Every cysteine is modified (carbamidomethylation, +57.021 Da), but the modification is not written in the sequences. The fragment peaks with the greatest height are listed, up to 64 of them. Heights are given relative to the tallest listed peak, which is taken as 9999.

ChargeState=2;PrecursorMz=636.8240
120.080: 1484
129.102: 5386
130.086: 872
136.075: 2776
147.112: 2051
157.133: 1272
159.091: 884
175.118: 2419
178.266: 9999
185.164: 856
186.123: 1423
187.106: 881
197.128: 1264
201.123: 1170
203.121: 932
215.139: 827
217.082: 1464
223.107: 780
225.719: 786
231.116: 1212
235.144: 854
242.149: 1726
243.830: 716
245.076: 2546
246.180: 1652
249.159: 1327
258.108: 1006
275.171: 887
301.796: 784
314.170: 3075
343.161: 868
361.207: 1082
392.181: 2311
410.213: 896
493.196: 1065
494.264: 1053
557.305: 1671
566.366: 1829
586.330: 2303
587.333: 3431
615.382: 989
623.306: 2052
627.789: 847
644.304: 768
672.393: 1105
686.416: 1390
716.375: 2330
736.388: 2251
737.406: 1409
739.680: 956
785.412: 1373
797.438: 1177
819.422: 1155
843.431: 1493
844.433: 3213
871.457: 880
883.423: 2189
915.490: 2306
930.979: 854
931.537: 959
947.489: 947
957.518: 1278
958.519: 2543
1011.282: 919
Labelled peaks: y1-H2O 129.102 | y1-NH3 130.086 | y1 147.112 | a2 217.082 | b2 245.076 | y2 275.171 | y5 615.382 | y6 686.416 | y8 915.490
Suggested sequence: DEINDALINQK 90%
Modified residues: none
Chemical formula: C53H89N15O21
Mass error: -1.8 ppm
Cleavages seen: 6 of 10
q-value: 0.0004
Residues whose order the peaks leave open: D1-E2, N4-D5, L7-N9
Probable second peptide in the scan: AGKPVICATQM(+15.99)LESM(+15.99)IK [z=3] - y4 494.264 | b6 566.366 | y5 623.306 | y6 736.388 | y7 883.423

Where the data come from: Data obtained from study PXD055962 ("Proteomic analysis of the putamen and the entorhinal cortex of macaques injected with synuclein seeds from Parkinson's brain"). Recorded for this sample: organism: Papio (baboon). The proteins underwent trypsin digestion. These are HCD spectra acquired on Orbitrap Fusion Lumos.